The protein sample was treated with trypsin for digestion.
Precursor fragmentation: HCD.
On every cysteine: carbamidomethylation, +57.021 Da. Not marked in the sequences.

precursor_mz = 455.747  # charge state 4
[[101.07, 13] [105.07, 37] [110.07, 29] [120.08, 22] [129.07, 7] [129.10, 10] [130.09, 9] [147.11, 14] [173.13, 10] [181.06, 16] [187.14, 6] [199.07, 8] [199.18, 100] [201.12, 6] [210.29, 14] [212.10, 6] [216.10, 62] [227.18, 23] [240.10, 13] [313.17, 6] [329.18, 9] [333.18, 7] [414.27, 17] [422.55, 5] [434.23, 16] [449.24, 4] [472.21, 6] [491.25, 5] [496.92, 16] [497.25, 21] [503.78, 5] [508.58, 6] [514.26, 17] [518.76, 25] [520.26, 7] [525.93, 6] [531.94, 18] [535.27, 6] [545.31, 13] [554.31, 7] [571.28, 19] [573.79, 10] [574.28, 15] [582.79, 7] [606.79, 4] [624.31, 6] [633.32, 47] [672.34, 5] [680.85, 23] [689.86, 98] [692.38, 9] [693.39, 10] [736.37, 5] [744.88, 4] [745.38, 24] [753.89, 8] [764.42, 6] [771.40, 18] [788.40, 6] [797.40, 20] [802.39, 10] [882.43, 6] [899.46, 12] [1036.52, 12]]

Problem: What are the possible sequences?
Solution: {"LLSQLTQHQSIHTGEK": "99%"}

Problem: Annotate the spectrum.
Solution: a2 at 199.18 | y12++ at 689.86 | int. SQ at 216.10 | y11++ at 633.32 | imm. H at 110.07 | y9++ at 518.76 | y13-NH3++ at 745.38 | b2 at 227.18 | y12-H2O++ at 680.85 | y14++ at 797.40 | y5 at 571.28 | y7 at 771.40 | y14+++ at 531.94 | y4 at 434.23 | y10-NH3++ at 574.28 | y1 at 147.11 | imm. Q at 101.07 | y8 at 899.46 | y9 at 1036.52 | y1-H2O at 129.10 | y10-H2O++ at 573.79 | int. LS-CO at 173.13 | int. LSQ at 329.18 | y1-NH3 at 130.09 | y13++ at 753.89 | y3 at 333.18 | y10++ at 582.79 | y11-H2O++ at 624.31 | int. LS at 201.12 | y8-NH3 at 882.43 | y14-H2O++ at 788.40 | y11+++ at 422.55 | y13-H2O++ at 744.88

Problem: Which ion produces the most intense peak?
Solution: Peak at m/z 199.18, assigned a2: the first 2 residues (LL), charge 1+, minus CO.